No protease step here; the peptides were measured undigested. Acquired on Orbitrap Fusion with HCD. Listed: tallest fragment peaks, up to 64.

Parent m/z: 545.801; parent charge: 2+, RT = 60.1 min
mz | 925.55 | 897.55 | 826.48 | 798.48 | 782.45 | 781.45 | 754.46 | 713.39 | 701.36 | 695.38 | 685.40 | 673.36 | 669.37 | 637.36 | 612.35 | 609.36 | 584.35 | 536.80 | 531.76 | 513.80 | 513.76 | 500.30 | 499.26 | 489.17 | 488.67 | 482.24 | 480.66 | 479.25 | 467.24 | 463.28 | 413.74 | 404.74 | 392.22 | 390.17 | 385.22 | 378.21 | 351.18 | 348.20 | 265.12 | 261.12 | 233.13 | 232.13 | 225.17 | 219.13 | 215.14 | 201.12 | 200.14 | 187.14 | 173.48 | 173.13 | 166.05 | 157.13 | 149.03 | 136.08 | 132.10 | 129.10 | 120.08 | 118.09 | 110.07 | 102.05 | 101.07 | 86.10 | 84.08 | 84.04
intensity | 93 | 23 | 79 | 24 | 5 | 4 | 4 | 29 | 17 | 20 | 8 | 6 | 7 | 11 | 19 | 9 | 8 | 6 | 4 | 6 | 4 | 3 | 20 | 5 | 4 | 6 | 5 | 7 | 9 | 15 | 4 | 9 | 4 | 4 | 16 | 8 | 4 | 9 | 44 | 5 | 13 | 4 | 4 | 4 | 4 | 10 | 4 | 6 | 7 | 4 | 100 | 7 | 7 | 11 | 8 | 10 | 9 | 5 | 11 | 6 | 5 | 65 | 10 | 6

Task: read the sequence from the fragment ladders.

The precursor has m/z 545.801 and charge 2+, which gives a neutral mass of 1089.587 Da.

y ladder from the C-terminus, baseline water + proton = 19.018:
y1 166.05: +147.03 = M(+15.99)
y2 265.12: +99.07 = V
y3 378.21: +113.09 = L/I
y4 479.25: +101.04 = T
Remaining mass between the last y ion and MH+: 611.34 = residues not identified by this step

Series: b; read from: N-terminus; start: a proton (1.007):
b(n) 385.22: +384.21 = residues not identified by this step
b(n) 499.26: +114.04 = N
b(n) 612.35: +113.09 = L/I
b(n) 713.39: +101.04 = T
b(n) 826.48: +113.09 = L/I
b(n) 925.55: +99.07 = V
Last b ion to whole peptide (MH+, less water): 147.03 = M(+15.99)

Reading, N- to C-terminus: [gap 384.21]NLTLVM[+15.9949] (unresolved stretches are given as masses). L stands for leucine or isoleucine, which have the same mass.

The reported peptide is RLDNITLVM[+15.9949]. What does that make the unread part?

384.21 = RLD (calculated 384.212)
The whole peptide comes to 1089.585 Da, against 1089.587 measured.

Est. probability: 0.99
Fragment annotation:
166.05	y(1)
925.55	b(8)
826.48	b(7)
86.10	immonium L/I
265.12	y(2)
713.39	b(6)
798.48	a(7)
897.55	a(8)
695.38	b(6)-H2O
499.26	b(4)
612.35	b(5)
385.22	b(3)
463.28	b(8)^2+
201.12	y(2)-CH4SO
348.20	b(6)-H2O^2+
404.74	b(7)-H2O^2+
685.40	a(6)
584.35	a(5)
378.21	y(3)
479.25	y(4)
187.14	int IT-CO
482.24	b(4)-NH3
102.05	y(1)-CH4SO
513.80	p-CH4SO^2+
536.80	p-H2O^2+
413.74	b(7)^2+
215.14	int IT